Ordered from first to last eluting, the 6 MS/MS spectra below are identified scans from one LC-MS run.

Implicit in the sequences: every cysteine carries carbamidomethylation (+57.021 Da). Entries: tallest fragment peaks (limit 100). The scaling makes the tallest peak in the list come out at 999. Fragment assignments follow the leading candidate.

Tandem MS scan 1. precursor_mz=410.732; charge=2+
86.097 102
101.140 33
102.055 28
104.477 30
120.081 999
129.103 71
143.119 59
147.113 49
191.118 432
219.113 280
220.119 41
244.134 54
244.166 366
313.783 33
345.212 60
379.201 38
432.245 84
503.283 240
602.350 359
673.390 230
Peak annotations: 120.08 is immonium F; 129.10 is y1-H2O; 147.11 is y1; 191.12 is a2; 219.11 is b2; 244.17 is y2; 345.21 is y3; 432.25 is y4; 503.28 is y5; 602.35 is y6; 673.39 is y7
Shortlist:
1. FAVASTPK (0.99)

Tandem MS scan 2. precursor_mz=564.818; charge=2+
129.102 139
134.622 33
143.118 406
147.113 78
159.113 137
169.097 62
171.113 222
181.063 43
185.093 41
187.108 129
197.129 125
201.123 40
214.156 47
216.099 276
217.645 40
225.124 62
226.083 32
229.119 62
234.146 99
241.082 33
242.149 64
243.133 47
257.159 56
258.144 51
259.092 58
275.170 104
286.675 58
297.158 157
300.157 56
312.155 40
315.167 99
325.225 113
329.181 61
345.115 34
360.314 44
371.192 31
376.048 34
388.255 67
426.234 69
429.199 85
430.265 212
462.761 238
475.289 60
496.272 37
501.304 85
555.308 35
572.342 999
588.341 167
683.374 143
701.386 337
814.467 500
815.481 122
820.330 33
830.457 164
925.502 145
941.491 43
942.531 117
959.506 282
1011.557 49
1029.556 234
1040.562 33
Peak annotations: 129.10 is y1-H2O; 147.11 is y1; 159.11 is a2; 169.10 is b2-H2O; 185.09 is internal-PS; 187.11 is b2; 201.12 is internal-SL; 214.16 is internal-QL-CO; 216.10 is internal-SQ; 225.12 is internal-LE-H2O; 242.15 is internal-QL; 243.13 is internal-LE; 257.16 is y2-H2O; 258.14 is y2-NH3; 275.17 is y2; 286.68 is y5(2+); 297.16 is b3-H2O; 315.17 is b3; 329.18 is internal-SQL; 371.19 is internal-QLE; 388.26 is y3; 426.23 is internal-PSLQ; 462.76 is y8-H2O(2+); 475.29 is y4; 555.31 is y5-NH3; 572.34 is y5; 683.37 is y6-H2O; 701.39 is y6; 814.47 is y7; 925.50 is y8-NH3; 942.53 is y8; 1011.56 is y9-H2O; 1029.56 is y9
Shortlist:
1. VSQLEPSLQK (0.99)

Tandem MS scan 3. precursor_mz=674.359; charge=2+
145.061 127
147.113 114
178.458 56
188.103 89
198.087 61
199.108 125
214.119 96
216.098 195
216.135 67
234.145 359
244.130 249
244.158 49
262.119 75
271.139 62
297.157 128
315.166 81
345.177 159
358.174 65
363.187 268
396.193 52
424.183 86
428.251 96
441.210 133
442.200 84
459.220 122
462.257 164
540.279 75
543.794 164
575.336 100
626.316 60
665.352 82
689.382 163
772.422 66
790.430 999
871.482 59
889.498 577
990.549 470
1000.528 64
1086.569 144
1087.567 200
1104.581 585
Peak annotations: 145.06 is b2; 147.11 is y1; 188.10 is internal-NT-CO; 198.09 is internal-NT-H2O; 214.12 is internal-VN; 216.10 is internal-NT; 216.14 is a3; 234.15 is y2; 244.13 is b3; 271.14 is internal-GVN; 297.16 is internal-VNT-H2O; 315.17 is internal-VNT; 345.18 is y3-H2O; 358.17 is b4; 363.19 is y3; 428.25 is internal-VTNL; 441.21 is b5-H2O; 459.22 is b5; 462.26 is y4; 540.28 is b6-H2O; 543.79 is y10-H2O(2+); 575.34 is y5; 665.35 is precursor-H2O(2+); 689.38 is y6; 772.42 is y7-H2O; 790.43 is y7; 871.48 is y8-H2O; 889.50 is y8; 990.55 is y9; 1086.57 is y10-H2O; 1087.57 is y10-NH3; 1104.58 is y10
Shortlist:
1. SGVNTVTNLVESK (0.99)

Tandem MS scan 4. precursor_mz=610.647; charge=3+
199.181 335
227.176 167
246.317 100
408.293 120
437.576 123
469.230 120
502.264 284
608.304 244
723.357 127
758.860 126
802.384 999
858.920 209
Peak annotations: 199.18 is a2; 227.18 is b2; 502.26 is y8(2+); 608.30 is y10(2+); 802.38 is y14(2+); 858.92 is y15(2+)
Shortlist:
1. ILSATEPDLRDDESLR (0.90)

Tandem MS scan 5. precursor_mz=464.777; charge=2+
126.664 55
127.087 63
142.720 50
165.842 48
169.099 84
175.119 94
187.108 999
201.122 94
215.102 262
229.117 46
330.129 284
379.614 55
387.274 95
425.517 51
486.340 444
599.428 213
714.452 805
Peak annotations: 175.12 is y1; 187.11 is a2; 201.12 is internal-DI-CO; 215.10 is b2; 229.12 is internal-DI; 330.13 is b3; 387.27 is y3; 486.34 is y4; 599.43 is y5; 714.45 is y6
Shortlist:
1. DVDIVVIR (0.98)

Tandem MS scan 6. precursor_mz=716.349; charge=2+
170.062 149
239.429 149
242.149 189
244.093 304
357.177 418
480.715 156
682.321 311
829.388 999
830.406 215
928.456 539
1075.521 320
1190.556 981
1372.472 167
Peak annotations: 242.15 is b2; 244.09 is internal-QD; 357.18 is b3; 682.32 is y6; 829.39 is y7; 928.46 is y8; 1075.52 is y9; 1190.56 is y10
Shortlist:
1. IQDFVFGTEYGR (0.90)

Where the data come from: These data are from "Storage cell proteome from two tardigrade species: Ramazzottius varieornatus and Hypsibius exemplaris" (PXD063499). The study covers Ramazzottius varieornatus and Hypsibius exemplaris. Conditions of this sample: material: storage cells; treatment: starved 48 h. Digestion of the proteins employed trypsin. Setup: Orbitrap Exploris 480, HCD.